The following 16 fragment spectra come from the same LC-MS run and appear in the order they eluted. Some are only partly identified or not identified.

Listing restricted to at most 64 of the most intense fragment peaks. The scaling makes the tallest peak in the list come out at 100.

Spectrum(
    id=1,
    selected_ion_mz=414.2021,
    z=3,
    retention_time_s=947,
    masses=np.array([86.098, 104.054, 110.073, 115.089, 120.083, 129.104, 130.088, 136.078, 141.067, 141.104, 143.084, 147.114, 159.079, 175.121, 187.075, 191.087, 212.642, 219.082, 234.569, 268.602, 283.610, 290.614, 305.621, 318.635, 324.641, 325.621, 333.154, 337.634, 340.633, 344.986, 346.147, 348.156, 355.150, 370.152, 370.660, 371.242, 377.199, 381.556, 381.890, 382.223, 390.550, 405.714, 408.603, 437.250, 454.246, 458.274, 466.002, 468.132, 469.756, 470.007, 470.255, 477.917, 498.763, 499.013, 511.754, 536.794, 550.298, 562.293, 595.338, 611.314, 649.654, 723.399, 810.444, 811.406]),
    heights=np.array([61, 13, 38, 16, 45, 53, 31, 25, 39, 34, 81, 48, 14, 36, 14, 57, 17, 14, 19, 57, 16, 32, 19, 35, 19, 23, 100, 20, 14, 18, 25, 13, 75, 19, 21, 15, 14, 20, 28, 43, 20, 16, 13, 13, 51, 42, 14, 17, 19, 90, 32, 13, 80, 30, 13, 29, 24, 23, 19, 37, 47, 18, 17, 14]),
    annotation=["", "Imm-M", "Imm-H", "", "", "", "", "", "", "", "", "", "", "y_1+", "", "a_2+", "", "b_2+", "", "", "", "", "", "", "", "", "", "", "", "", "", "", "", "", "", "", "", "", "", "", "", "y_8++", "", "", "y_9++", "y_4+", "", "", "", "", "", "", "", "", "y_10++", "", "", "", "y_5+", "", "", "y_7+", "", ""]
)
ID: SMDPSGAHPSVR (0.95)
Formula: C50H81N17O18S; Mass error: +14.4 ppm; Explained intensity: 16%; Cleavages seen: 7 of 11

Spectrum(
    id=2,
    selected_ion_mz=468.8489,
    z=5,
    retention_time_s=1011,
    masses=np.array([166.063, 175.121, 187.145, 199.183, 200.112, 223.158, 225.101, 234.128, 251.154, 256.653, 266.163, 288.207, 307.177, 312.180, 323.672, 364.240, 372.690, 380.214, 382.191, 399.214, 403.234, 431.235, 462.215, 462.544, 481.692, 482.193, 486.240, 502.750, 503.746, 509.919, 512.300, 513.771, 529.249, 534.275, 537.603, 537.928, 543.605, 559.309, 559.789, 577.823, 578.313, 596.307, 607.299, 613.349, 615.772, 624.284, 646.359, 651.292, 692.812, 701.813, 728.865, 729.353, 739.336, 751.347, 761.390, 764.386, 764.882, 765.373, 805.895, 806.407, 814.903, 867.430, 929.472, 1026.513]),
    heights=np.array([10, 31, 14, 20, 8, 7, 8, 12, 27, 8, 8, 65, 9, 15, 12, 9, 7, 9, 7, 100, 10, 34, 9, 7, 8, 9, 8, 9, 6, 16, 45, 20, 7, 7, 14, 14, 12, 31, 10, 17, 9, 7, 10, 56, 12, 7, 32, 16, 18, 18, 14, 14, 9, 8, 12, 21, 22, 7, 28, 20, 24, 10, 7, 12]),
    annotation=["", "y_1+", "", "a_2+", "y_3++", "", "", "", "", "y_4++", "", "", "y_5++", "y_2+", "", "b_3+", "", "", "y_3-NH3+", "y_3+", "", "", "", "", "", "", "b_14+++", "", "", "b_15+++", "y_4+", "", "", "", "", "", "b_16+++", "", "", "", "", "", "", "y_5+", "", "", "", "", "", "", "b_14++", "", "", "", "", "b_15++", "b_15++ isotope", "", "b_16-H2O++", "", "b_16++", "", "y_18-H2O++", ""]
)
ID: LLHTDGAHERPGGDATVTISHR (0.90)
Formula: C98H158N34O33; Mass error: +15.0 ppm; Explained intensity: 43%; Cleavages seen: 9 of 21

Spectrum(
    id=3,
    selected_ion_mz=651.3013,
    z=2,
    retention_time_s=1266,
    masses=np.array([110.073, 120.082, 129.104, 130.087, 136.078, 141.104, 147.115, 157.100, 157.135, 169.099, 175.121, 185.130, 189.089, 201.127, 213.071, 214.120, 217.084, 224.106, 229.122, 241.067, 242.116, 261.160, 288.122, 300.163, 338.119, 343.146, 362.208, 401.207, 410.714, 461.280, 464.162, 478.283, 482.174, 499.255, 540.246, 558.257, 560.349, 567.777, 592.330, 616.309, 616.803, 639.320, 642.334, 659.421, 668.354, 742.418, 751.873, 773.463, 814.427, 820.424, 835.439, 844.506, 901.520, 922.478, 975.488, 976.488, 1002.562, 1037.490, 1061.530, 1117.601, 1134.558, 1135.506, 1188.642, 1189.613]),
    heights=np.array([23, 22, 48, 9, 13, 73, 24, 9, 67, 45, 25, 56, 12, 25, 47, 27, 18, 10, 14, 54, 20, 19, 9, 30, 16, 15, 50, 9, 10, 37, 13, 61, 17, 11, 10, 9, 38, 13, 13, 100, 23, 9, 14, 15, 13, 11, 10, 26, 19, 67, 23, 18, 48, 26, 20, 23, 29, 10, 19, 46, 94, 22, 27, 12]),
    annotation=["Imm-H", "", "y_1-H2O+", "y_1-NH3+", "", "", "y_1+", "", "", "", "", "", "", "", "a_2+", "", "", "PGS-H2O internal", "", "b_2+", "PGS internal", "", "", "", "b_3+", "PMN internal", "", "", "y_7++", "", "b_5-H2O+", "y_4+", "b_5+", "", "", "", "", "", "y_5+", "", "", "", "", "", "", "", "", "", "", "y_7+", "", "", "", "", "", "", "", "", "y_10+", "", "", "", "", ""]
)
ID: C(pyrocam)PPGSPMNPPHK (0.75)

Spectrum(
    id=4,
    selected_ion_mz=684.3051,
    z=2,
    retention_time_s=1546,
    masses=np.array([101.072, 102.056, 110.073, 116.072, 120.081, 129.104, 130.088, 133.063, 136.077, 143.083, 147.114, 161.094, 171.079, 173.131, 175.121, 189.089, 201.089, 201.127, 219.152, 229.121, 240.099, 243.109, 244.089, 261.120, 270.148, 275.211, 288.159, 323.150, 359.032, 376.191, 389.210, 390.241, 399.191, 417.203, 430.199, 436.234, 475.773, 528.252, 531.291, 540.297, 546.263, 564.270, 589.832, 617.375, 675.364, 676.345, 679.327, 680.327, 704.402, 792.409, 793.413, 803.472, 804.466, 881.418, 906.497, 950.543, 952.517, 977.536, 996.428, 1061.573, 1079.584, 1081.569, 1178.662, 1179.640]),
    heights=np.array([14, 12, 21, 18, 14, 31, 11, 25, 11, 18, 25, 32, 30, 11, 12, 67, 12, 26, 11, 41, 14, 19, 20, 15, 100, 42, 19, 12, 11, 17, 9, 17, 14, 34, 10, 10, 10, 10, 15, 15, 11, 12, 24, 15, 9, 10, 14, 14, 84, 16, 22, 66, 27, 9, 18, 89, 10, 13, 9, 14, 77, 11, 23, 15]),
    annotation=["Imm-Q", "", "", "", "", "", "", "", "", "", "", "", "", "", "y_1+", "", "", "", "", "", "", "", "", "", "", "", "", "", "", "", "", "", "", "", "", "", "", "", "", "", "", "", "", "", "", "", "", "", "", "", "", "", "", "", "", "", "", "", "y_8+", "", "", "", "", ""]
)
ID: GQWDC(cam)SSC(cam)LVR (0.30)

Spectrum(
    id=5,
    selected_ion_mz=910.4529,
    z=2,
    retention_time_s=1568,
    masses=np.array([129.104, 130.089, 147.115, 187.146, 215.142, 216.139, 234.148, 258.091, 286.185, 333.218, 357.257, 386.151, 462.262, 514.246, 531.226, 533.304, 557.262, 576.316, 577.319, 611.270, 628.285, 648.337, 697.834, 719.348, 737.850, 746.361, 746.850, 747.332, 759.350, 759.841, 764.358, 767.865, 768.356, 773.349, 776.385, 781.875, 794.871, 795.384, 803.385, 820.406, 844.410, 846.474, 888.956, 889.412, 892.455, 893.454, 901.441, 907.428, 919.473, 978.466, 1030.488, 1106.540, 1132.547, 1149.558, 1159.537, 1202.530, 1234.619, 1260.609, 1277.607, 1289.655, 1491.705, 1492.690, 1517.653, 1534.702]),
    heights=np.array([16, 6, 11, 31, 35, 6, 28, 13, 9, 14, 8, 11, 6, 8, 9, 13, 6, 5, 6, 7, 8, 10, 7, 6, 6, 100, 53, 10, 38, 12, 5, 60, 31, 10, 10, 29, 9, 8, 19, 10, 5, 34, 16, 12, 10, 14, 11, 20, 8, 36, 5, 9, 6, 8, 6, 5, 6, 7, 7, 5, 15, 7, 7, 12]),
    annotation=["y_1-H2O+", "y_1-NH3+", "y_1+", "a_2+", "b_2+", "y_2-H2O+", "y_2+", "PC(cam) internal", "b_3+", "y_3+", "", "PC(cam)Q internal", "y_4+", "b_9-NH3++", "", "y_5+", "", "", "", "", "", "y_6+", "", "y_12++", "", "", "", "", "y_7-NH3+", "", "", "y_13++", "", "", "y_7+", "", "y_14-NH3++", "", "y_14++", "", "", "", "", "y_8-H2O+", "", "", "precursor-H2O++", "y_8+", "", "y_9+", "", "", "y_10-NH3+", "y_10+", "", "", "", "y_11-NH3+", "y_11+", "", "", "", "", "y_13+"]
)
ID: TIAPC(cam)QK(carb)AMQDAEVSK (0.90)
Formula: C74H126N22O27S2; Mass error: +16.9 ppm; Explained intensity: 49%; Cleavages seen: 14 of 15

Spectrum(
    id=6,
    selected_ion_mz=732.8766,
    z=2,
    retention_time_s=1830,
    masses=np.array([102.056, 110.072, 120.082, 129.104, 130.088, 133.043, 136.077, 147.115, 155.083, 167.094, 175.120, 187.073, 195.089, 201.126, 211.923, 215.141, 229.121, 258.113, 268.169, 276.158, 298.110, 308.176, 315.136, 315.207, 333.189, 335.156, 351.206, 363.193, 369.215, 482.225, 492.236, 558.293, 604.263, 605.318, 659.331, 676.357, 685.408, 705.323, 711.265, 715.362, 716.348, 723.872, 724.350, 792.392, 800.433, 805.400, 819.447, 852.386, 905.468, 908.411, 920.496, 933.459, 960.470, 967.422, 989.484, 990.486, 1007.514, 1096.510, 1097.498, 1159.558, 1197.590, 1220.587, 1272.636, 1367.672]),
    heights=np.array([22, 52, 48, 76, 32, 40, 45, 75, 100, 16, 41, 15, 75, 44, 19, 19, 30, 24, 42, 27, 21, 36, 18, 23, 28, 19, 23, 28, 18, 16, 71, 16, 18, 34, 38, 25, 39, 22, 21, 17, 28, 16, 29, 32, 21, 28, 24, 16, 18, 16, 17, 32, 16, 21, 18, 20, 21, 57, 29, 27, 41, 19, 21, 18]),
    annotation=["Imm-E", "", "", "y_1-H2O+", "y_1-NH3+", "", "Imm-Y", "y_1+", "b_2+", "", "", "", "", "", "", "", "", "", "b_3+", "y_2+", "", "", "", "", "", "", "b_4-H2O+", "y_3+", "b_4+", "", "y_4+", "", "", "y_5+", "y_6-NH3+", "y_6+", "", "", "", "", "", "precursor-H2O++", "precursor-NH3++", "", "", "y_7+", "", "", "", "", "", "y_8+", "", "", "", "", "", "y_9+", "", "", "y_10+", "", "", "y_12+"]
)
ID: PGLTYQEALESEK (0.99)
Formula: C64H101N15O24; Mass error: +16.5 ppm; Explained intensity: 45%; Cleavages seen: 12 of 12

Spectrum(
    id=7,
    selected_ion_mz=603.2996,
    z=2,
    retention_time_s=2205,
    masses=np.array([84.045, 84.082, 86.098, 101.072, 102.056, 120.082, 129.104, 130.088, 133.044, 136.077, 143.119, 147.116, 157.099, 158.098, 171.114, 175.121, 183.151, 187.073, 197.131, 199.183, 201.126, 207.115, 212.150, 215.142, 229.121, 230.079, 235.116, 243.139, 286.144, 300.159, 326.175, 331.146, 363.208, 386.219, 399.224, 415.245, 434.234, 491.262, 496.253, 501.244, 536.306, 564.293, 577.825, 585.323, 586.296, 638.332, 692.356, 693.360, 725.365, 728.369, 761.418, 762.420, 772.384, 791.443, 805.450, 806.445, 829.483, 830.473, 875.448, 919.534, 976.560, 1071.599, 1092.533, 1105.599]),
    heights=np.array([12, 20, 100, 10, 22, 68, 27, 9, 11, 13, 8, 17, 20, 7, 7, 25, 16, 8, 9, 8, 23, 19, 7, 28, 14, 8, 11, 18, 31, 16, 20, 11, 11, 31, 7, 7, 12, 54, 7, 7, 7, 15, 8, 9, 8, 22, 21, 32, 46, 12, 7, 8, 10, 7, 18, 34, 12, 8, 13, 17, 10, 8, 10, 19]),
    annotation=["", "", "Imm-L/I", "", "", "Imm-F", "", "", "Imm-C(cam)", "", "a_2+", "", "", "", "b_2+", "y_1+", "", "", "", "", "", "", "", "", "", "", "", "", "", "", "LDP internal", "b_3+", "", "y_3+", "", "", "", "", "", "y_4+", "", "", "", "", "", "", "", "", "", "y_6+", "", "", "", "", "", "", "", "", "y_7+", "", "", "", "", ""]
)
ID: IGC(cam)FNLDPNR (0.85)
Formula: C51H80N16O16S; Mass error: +15.5 ppm; Explained intensity: 28%; Cleavages seen: 6 of 9

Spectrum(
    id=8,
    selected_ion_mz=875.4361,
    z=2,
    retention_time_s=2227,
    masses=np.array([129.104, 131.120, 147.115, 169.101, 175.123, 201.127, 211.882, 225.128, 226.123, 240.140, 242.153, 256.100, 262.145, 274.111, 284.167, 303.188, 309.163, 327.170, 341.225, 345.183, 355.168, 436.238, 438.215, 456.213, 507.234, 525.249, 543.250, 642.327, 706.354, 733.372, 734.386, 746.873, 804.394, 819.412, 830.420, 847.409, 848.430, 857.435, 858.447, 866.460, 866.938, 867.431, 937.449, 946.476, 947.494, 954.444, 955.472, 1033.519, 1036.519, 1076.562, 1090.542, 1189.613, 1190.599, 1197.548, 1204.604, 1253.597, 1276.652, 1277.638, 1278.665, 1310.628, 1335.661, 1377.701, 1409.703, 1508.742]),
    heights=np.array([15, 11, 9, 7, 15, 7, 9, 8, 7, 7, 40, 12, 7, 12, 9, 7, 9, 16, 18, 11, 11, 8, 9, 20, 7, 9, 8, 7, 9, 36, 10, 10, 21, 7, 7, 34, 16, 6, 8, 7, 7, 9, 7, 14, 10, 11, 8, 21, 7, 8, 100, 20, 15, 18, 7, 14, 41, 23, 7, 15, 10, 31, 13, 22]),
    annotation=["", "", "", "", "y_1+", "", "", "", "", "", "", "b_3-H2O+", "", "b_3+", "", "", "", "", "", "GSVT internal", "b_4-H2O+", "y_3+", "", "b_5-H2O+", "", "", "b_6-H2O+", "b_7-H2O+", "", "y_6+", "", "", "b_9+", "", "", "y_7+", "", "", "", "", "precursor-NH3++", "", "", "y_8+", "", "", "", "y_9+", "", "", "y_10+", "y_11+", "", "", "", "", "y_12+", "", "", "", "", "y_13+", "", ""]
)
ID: EGSVTSVGSVNPAENFR (0.99)
Formula: C73H116N22O28; Mass error: +14.1 ppm; Explained intensity: 46%; Cleavages seen: 11 of 16

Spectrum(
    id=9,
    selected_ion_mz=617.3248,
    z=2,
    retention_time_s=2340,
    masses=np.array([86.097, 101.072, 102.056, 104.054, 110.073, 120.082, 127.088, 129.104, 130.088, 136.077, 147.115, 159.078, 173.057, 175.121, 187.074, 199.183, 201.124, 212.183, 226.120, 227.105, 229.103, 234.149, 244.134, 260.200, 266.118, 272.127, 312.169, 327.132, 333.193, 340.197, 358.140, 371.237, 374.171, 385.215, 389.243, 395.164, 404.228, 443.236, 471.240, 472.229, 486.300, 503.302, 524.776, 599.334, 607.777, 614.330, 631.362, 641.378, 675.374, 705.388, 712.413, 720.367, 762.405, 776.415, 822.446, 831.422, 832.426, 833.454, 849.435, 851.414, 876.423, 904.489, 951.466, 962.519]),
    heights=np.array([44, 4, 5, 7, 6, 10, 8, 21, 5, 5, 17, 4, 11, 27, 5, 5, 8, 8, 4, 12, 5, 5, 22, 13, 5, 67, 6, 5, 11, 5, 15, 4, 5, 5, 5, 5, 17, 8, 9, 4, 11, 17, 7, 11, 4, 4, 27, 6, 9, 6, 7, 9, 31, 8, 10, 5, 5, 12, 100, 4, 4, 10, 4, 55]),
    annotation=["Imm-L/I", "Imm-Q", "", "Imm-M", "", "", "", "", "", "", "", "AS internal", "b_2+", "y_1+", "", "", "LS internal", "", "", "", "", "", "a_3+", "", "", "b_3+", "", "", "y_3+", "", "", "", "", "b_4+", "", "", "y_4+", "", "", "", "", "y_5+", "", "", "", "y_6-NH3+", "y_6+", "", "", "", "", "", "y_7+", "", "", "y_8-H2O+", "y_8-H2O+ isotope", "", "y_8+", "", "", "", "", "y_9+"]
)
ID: DGVLSMQVASAR (0.99)
Formula: C50H88N16O18S; Mass error: +13.5 ppm; Explained intensity: 59%; Cleavages seen: 9 of 11

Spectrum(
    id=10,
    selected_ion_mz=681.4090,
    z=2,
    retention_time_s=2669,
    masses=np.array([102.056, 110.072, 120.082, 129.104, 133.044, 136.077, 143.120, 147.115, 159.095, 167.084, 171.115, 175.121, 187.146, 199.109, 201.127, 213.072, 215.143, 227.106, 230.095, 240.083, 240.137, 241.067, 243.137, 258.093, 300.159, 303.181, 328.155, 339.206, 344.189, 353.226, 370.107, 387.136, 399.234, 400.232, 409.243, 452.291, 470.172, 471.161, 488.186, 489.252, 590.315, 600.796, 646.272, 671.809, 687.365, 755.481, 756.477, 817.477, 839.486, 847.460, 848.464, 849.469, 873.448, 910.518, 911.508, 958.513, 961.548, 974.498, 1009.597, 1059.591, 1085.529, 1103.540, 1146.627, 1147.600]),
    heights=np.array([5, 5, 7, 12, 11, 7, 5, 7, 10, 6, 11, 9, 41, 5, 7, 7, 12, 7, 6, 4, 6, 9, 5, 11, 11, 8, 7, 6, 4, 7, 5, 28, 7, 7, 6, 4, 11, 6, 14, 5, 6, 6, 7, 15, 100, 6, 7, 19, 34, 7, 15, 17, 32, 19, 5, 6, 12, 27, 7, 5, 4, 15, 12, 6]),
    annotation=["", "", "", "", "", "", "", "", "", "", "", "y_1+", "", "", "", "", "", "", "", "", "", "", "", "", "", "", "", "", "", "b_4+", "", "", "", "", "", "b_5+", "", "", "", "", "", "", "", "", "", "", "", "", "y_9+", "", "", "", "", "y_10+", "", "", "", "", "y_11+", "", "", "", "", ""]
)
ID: LPAAVAPAGPASLAR (0.80)

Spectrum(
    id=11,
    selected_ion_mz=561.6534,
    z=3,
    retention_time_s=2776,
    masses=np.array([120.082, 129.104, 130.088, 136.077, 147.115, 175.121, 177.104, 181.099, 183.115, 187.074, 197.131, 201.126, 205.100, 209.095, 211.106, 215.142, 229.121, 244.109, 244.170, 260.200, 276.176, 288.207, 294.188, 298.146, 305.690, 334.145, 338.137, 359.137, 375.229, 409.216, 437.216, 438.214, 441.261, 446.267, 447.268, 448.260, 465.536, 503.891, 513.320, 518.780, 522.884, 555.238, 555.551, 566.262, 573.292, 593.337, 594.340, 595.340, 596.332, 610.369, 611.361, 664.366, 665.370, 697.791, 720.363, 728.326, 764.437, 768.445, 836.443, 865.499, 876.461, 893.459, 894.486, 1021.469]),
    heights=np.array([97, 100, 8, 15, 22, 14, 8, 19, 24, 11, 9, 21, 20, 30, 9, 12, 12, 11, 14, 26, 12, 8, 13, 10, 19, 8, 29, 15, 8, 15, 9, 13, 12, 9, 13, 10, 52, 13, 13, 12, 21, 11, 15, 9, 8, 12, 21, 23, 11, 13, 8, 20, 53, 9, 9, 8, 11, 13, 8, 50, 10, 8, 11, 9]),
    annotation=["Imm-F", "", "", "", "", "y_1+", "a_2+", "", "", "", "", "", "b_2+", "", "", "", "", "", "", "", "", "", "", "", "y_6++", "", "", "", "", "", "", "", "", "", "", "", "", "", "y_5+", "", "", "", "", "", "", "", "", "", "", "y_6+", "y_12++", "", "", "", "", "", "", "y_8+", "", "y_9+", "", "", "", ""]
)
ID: FGSGIDIKPGTPPIAGR (0.90)
Formula: C76H123N21O22; Mass error: +13.8 ppm; Explained intensity: 22%; Cleavages seen: 7 of 16

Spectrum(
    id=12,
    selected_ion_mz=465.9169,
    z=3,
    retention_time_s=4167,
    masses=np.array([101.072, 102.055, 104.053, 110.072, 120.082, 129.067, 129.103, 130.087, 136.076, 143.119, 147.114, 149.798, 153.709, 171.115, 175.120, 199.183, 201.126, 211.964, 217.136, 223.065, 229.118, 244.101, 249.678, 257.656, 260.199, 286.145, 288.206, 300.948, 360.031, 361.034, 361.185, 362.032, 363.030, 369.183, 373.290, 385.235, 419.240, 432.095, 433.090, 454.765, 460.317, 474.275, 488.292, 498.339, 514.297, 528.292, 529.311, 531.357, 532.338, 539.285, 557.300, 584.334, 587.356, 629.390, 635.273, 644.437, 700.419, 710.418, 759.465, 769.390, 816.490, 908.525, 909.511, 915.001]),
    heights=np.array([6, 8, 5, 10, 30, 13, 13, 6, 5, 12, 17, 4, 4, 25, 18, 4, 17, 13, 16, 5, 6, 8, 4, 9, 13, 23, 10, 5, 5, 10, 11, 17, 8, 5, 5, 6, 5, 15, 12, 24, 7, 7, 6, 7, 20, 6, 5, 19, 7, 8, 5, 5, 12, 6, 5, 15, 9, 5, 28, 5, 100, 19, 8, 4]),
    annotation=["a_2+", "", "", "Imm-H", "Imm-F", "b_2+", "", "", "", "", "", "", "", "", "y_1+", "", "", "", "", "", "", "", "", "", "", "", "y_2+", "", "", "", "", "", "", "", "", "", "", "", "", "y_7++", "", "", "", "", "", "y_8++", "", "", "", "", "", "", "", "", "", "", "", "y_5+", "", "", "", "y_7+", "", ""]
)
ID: AGDPFPTVHWLR (0.99)
Formula: C66H94N18O16; Mass error: +13.8 ppm; Explained intensity: 19%; Cleavages seen: 6 of 11

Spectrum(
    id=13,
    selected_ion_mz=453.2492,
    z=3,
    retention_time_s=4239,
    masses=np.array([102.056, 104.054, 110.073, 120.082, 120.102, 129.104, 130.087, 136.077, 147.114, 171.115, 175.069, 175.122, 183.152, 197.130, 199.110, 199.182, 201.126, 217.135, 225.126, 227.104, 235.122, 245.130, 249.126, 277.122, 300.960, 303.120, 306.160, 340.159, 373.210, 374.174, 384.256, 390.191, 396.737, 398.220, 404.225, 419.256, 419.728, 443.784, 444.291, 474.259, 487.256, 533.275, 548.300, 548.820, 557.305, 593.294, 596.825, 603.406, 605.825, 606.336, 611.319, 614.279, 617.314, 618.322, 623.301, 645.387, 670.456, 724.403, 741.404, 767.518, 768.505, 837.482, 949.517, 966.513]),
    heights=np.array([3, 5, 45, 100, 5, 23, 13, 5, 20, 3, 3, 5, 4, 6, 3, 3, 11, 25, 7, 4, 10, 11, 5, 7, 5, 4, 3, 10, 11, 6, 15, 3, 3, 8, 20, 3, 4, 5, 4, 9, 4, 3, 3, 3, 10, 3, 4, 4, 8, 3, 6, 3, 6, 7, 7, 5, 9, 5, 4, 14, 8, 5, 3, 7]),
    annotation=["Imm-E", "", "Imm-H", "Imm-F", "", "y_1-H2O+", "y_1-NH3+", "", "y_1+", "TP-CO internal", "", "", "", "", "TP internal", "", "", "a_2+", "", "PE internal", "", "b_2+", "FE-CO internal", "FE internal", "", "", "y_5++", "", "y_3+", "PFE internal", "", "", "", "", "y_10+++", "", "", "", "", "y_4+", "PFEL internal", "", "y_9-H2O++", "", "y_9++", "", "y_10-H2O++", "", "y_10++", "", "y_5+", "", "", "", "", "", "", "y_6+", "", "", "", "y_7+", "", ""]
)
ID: FPFELLHTPEK (0.99)
Formula: C66H96N14O17; Mass error: +13.2 ppm; Explained intensity: 62%; Cleavages seen: 8 of 10

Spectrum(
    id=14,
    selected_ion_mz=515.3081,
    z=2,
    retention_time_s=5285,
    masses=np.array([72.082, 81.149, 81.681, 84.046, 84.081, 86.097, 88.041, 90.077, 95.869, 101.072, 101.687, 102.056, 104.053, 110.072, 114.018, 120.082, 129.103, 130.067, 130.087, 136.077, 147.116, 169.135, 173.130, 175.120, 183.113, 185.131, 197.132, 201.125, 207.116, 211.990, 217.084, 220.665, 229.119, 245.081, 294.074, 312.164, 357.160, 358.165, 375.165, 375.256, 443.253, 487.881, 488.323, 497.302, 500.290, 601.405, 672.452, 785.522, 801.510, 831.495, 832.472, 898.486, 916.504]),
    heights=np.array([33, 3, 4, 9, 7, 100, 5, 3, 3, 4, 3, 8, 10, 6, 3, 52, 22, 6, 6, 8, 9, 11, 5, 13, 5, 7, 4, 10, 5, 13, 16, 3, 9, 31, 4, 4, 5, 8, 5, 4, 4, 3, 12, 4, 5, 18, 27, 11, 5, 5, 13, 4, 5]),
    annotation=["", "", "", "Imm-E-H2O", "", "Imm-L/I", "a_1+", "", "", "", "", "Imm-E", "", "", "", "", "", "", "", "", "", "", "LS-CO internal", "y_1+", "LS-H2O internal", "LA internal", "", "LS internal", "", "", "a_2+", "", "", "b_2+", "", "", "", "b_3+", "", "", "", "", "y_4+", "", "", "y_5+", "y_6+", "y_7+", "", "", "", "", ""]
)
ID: DELALLSLR (0.98)
Formula: C45H80N12O15; Mass error: +14.6 ppm; Explained intensity: 49%; Cleavages seen: 5 of 8

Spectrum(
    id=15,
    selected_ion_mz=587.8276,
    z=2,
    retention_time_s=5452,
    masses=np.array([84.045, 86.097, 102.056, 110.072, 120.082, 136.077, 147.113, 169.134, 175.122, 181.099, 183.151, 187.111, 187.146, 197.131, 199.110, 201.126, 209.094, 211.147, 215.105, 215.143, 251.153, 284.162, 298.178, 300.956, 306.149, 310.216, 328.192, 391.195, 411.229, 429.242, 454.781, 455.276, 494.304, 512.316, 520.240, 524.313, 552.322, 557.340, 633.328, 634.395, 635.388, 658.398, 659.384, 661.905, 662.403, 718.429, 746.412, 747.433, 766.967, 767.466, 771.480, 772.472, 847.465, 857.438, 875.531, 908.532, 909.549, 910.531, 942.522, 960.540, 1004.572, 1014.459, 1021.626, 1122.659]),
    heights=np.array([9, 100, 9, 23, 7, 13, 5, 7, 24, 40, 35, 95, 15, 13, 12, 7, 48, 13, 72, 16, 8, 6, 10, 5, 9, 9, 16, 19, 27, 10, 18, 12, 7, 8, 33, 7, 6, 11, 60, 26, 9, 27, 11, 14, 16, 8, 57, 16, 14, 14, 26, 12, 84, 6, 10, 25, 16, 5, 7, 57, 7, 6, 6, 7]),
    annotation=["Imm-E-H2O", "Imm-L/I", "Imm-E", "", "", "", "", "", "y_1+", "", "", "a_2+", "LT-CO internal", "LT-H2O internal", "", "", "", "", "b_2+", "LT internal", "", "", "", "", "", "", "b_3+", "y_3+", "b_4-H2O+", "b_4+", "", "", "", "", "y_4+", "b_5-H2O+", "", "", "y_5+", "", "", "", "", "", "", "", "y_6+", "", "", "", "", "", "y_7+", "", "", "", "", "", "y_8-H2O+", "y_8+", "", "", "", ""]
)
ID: DVLTLLESER (0.99)
Formula: C50H87N13O19; Mass error: +14.1 ppm; Explained intensity: 55%; Cleavages seen: 7 of 9

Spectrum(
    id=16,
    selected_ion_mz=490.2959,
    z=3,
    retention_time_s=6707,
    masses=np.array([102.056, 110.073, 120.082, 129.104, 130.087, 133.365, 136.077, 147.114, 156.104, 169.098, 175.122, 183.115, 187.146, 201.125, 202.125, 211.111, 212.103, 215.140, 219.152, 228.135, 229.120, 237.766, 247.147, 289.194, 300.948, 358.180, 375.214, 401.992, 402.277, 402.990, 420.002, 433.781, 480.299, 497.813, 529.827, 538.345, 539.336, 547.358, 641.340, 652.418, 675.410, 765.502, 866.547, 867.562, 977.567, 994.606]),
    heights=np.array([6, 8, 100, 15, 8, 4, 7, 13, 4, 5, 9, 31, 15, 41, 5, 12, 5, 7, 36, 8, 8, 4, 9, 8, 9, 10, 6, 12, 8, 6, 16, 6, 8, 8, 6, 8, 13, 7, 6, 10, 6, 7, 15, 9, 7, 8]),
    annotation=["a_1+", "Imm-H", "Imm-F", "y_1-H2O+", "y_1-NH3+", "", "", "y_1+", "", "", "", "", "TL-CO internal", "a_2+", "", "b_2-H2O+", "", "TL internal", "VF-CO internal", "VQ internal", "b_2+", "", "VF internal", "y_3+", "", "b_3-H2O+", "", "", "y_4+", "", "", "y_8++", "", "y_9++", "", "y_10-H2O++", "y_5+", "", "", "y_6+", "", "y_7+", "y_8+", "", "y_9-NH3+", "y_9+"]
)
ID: EVFVQTLLHLAAK (0.99)
Formula: C69H113N17O18; Mass error: +14.2 ppm; Explained intensity: 70%; Cleavages seen: 9 of 12

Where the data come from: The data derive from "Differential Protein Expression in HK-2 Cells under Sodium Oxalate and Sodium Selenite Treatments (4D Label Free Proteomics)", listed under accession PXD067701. Sampled organism(s): Homo sapiens. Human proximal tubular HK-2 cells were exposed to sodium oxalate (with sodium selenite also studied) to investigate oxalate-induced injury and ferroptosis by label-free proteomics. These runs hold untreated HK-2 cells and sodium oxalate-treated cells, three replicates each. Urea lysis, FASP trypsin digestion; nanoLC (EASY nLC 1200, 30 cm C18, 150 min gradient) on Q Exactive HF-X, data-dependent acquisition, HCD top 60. The proteins had been digested by trypsin. Dissociation method: HCD.